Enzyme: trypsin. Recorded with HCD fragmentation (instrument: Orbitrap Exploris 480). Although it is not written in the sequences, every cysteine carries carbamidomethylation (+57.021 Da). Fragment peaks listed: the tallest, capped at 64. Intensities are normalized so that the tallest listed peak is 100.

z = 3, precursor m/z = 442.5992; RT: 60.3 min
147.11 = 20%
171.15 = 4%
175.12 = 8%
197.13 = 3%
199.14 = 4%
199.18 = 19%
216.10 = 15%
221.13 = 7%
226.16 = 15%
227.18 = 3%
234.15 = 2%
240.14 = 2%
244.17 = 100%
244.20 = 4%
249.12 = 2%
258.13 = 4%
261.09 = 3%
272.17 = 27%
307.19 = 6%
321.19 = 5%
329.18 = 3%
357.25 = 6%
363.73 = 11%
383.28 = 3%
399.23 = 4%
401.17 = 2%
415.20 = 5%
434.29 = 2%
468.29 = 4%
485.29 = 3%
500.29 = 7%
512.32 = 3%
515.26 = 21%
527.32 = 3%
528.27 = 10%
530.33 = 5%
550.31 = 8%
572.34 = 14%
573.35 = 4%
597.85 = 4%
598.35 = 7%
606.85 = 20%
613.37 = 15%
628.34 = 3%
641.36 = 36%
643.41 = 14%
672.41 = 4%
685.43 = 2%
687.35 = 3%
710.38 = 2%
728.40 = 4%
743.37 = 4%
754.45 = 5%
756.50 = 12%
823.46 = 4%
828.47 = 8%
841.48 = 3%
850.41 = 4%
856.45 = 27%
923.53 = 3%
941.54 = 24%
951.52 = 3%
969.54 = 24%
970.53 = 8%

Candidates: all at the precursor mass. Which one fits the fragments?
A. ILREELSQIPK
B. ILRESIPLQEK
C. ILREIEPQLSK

ILREELSQIPK, listed as A.

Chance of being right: 99%
Matched peaks: 244.17 [y2]; 641.36 [b5]; 941.54 [a8]; 969.54 [b8]; 606.85 [y10++]; 147.11 [y1]; 199.18 [a2]; 226.16 [y2-H2O]; 613.37 [a5]; 216.10 [SQ internal]; 572.34 [y5]; 550.31 [y9++]; 357.25 [y3]; 754.45 [b6]; 321.19 [b5++]; 415.20 [REE internal]; 823.46 [b7-H2O]; 597.85 [y10-H2O++]; 468.29 [y4-NH3]; 399.23 [LRE internal]; 227.18 [b2]; 512.32 [b4]; 841.48 [b7]; 329.18 [LSQ internal]; 951.52 [b8-H2O]; 383.28 [b3]; 685.43 [y6]